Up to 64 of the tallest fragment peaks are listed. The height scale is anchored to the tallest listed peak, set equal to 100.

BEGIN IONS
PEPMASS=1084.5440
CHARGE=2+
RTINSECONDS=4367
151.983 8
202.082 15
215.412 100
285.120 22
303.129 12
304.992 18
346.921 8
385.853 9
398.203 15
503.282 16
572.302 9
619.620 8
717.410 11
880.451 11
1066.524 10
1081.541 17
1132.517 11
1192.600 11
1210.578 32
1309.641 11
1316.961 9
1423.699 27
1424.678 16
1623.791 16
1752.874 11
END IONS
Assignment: NSTLESVNIESNYLTGEGIK
Conf.: highly likely, 90%
Also possible: none in contention
Molecular formula: C92H150N24O36
Precursor mass error: +4.1 ppm
Intensity explained: 41%
Cleavages seen: 8 of 19
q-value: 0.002
Measured neutral mass: 2167.073 Da
Cleavage: one end was not made by the enzyme
Order not shown by the fragments: N1-S2, S6-I9, S11-Y13, L14-T15, G16-K20
Assigned peaks: 503.282 -> y5, 717.410 -> y7, 1081.541 -> y10, 1210.578 -> y11, 1623.791 -> y15, 1752.874 -> y16, 202.082 -> b2, 303.129 -> b3, 1192.600 -> y11-H2O, 285.120 -> b3-H2O, 398.203 -> b4-H2O

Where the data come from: Digestion: trypsin. Data were collected with HCD fragmentation on Q Exactive HF-X.